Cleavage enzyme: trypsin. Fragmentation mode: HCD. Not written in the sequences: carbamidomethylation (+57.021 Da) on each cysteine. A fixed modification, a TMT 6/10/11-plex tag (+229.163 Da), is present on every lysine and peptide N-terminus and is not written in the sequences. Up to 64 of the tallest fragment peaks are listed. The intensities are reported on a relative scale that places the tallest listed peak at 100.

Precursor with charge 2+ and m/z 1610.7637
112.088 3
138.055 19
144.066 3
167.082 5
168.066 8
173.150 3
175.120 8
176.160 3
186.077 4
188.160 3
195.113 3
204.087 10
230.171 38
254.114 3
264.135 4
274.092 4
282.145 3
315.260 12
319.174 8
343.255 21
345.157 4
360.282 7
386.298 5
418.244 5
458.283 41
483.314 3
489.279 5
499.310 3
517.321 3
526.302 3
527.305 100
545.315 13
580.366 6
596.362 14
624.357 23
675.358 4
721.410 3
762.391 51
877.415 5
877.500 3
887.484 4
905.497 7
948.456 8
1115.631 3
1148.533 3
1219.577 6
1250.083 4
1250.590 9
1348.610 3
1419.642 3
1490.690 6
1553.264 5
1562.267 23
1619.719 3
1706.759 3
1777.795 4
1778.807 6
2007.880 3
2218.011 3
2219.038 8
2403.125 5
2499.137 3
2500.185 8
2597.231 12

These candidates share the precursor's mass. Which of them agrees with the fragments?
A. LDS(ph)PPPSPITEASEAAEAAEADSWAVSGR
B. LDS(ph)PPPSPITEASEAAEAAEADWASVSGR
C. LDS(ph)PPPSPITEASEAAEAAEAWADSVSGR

A fits best. Matched fragment ions of the b and y series: 22 for A, 20 for B and 19 for C.

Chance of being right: 0.90
Close rivals: LDSPPPS(ph)PITEASEAAEAAEADSWAVSGR (0.10)
Peaks accounted for under the best match:
112.088: immonium R-NH3
175.120: y1
195.113: int PP
230.171: tag ion
264.135: int PPS-H2O
282.145: int PPS
315.260: a1
319.174: y3
343.255: b1
345.157: int SWA
418.244: y4
458.283: b2
489.279: y5
527.305: b3-H3PO4
624.357: b4-H3PO4
675.358: y6
721.410: b5-H3PO4
762.391: y7
877.415: y8
905.497: b7-H3PO4
948.456: y9
1115.631: b9-H3PO4
1148.533: y11
1219.577: y12
1250.083: y25^2
1250.590: y25^2 iso1
1348.610: y13
1419.642: y14
1490.690: y15
1619.719: y16
1706.759: y17
1777.795: y18
1778.807: y18 iso1
2007.880: y20
2218.011: y22
2499.137: y25